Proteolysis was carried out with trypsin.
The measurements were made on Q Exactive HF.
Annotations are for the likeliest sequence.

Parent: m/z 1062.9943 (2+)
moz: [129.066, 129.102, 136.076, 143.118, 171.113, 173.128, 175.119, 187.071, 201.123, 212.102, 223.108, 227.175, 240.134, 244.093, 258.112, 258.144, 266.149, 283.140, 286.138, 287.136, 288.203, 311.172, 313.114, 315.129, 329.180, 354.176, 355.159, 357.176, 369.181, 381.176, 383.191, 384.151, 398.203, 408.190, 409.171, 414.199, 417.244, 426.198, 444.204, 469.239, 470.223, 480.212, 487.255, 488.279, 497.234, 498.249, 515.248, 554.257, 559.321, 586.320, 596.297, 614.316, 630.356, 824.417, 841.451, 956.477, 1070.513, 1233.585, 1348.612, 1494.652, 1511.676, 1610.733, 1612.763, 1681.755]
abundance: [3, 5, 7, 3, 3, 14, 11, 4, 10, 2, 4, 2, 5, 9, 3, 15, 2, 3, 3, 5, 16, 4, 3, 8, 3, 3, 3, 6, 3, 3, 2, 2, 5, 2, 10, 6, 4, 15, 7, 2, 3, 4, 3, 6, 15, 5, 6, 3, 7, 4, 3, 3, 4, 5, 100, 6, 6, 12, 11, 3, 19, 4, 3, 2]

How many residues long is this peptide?
Residues: 20.

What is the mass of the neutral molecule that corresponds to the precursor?
The m/z less the proton mass (1.00728), all multiplied by 2, is 2123.974 Da.

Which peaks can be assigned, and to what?
175.119 y1, 288.203 y2, 417.244 y3, 488.279 y4, 559.321 y5, 630.356 y6, 841.451 y8, 956.477 y9, 1070.513 y10, 1233.585 y11, 1348.612 y12, 1511.676 y13, 1610.733 y14, 1681.755 y15, 201.123 b2, 258.144 b3, 329.180 b4, 444.204 b5, 515.248 b6, 614.316 b7, 824.417 y8-NH3, 1494.652 y13-NH3, 240.134 b3-H2O, 311.172 b4-H2O, 426.198 b5-H2O, 497.234 b6-H2O, 596.297 b7-H2O, 173.128 a2, 586.320 a7, 129.066 internal GA, 143.118 internal LG-CO, 171.113 internal LG, 187.071 internal AD, 212.102 internal PN, 244.093 internal GAD, 283.140 internal PNA, 286.138 internal DAV, 315.129 internal GADA, 354.176 internal PNAA, 357.176 internal LGAD, 554.257 internal PNAAAE, 136.076 Y immonium

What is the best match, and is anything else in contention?
SLGADAVYDYNDPNAAAEIR (confident)

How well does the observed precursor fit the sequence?
Theoretical m/z = 1062.9953, thus error = -0.9 ppm.

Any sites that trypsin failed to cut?
No missed cleavages.

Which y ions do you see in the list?
y1, y2, y3, y4, y5, y6, y8, y9, y10, y11, y12, y13, y14 and y15.

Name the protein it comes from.
Protein TOXD (IFM53868_05039, A0ABQ1AS94, Aspergillus udagawae), residues 194 to 213; the same sequence is also encoded elsewhere (other genes: 5).